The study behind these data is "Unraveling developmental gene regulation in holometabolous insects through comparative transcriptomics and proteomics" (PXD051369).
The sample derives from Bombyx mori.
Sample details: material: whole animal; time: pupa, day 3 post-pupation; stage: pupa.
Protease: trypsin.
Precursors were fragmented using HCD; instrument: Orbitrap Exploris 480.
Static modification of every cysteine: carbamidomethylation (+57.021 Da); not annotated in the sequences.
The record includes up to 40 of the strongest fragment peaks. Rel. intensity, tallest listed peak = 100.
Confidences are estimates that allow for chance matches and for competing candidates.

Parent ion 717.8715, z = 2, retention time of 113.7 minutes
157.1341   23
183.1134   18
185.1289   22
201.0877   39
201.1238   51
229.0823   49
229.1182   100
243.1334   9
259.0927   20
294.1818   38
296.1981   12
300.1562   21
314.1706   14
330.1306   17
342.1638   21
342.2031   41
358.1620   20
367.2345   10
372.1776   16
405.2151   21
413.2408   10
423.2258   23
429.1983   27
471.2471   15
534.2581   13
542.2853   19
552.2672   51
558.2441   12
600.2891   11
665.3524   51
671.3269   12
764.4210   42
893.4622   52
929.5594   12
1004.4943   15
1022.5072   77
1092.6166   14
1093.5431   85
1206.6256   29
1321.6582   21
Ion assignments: 294.1818 is y2 +FK; 423.2258 is y3 +E; 552.2672 is y4 +E; 665.3524 is y5 +I; 764.4210 is y6 +V; 893.4622 is y7 +E; 1022.5072 is y8 +E; 1093.5431 is y9 +A; 1206.6256 is y10 +L; 1321.6582 is y11 +D; 229.1182 is b2 +LD; 342.2031 is b3 +L; 413.2408 is b4 +A; 542.2853 is b5 +E; 671.3269 is b6 +E; 405.2151 is y3-H2O; 534.2581 is y4-H2O; 1004.4943 is y8-H2O; 201.1238 is a2; 157.1341 is int LA-CO; 185.1289 is int LA; 201.0877 is int AE; 243.1334 is int IE; 259.0927 is int EE; 300.1562 is int DLA; 314.1706 is int LAE; 330.1306 is int AEE; 358.1620 is int EEV; 372.1776 is int IEE; 429.1983 is int DLAE; 471.2471 is int EEVI
Possible identities:
1) LDLAEEVIEEFK [99%]
Calculated monoisotopic mass: 1433.7290 Da
Cleavages seen: 10 of 11
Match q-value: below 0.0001
Observed mass: 1433.728 Da
Residues whose order the peaks leave open: F11-K12